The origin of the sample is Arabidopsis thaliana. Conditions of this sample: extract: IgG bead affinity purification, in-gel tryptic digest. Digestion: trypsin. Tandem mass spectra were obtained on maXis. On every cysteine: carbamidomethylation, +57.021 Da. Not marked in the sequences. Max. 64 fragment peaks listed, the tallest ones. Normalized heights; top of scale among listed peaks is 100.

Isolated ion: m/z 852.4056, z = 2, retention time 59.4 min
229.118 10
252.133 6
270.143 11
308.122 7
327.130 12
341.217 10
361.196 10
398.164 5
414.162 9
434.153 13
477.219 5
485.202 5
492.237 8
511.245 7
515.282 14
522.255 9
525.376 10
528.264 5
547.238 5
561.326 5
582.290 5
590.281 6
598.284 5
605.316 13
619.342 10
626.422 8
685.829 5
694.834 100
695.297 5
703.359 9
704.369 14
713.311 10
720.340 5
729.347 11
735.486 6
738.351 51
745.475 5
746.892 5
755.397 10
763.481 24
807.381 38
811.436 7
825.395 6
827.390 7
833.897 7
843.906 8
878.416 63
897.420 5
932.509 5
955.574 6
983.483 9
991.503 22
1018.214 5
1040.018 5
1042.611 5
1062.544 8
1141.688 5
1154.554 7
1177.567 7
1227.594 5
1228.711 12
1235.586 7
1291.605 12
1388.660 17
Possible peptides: {"IDSPGGDALASDLMWR": "99%"}
PTMs: none | Error: -1.1 ppm | Cleavages seen: 12 of 15 | Source protein: Serine protease SPPA, chloroplastic (SPPA, Q9C9C0) | Order taken from the database: I1-D2, W15-R16
Fragment assignments: 361.20 y2 +WR; 492.24 y3 +M; 605.32 y4 +L; 720.34 y5 +D; 807.38 y6 +S; 878.42 y7 +A; 991.50 y8 +L; 1062.54 y9 +A; 1177.57 y10 +D; 1291.61 y12 +GG; 1388.66 y13 +P; 694.83 y13^2; 738.35 y14^2 +S; 229.12 b2 +ID; 713.31 b8; 897.42 b10 +LA; 685.83 y13-18^2; 729.35 y14-18^2; 695.30 b8-18; 327.13 int. PGGD; 398.16 int. PGGDA